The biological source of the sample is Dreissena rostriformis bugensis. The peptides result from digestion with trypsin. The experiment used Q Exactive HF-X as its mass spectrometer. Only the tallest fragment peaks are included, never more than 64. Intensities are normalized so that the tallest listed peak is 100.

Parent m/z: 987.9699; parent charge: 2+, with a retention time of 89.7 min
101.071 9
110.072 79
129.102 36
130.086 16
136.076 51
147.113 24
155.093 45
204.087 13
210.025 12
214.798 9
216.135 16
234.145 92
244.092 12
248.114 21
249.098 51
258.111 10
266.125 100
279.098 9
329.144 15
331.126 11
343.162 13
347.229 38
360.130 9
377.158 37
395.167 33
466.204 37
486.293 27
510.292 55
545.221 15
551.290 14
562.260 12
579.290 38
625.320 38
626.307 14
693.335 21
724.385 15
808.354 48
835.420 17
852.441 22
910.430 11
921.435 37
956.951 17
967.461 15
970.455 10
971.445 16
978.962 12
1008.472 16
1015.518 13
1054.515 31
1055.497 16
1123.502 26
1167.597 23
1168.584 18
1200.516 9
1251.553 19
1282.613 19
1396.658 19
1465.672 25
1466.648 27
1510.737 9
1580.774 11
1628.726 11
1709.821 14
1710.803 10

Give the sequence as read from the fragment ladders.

Precursor record: m/z 987.9699 | charge 2+ | neutral mass 1973.925 Da.

In the y series, reading runs from the C-terminus and begins at water plus a proton (19.018):
y1 147.113: +128.095 = K
y2 234.145: +87.032 = S
y3 347.229: +113.084 = L/I
y4 510.292: +163.063 = Y
y5 625.320: +115.028 = D
y6 724.385: +99.065 = V
y7 852.441: +128.056 = Q
y8 967.461: +115.020 = D
y ion 1282.613: +315.152 = a stretch of undetermined residues
y ion 1396.658: +114.045 = N
y ion 1580.774: +184.116 = a mass that would fit A + L/I
y ion 1709.821: +129.047 = E
MH+ minus the last y ion: 265.11 = a mass that would fit H + Q

Starting from a proton (1.007), the b series reads from the N-terminus:
b2 266.125: +265.118 = a mass that would fit H + Q
b3 395.167: +129.042 = E
b4 466.204: +71.037 = A
b5 579.290: +113.086 = L/I
b6 693.335: +114.045 = N
b7 808.354: +115.019 = D
b8 921.435: +113.081 = L/I
b9 1008.472: +87.037 = S
b10 1123.502: +115.030 = D
b11 1251.553: +128.051 = Q
b ion 1628.726: +377.173 = a stretch of undetermined residues
From the last b ion to the whole peptide (MH+, less water): 328.20 = a stretch of undetermined residues

Together the steps give [265.118 Da]EALNDLSDQVDYLSK, with each open stretch written as its mass. Leu and Ile weigh the same, so both are written L.

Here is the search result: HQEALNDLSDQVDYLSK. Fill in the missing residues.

- HQ: calculated 265.117, observed 265.118
Total: 1973.933 Da calculated, 1973.925 Da from the precursor.

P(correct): 0.99
Peak labels: 147.113 y1, 234.145 y2, 347.229 y3, 510.292 y4, 625.320 y5, 724.385 y6, 852.441 y7, 967.461 y8, 1054.515 y9, 1167.597 y10, 1282.613 y11, 1396.658 y12, 1580.774 y14, 1709.821 y15, 266.125 b2, 395.167 b3, 466.204 b4, 579.290 b5, 693.335 b6, 808.354 b7, 921.435 b8, 1008.472 b9, 1123.502 b10, 562.260 b10²⁺, 1251.553 b11, 1465.672 b13, 1628.726 b14, 129.102 y1-H2O, 130.086 y1-NH3, 216.135 y2-H2O, 835.420 y7-NH3, 910.430 y16-H2O²⁺, 248.114 b2-H2O, 249.098 b2-NH3, 377.158 b3-H2O, 551.290 a5, 978.962 precursor-H2O²⁺, 244.092 internal DQ, 258.111 internal QE, 279.098 internal DY, 329.144 internal QEA, 331.126 internal SDQ, 343.162 internal LND, 101.071 immonium Q, 110.072 immonium H, 136.076 immonium Y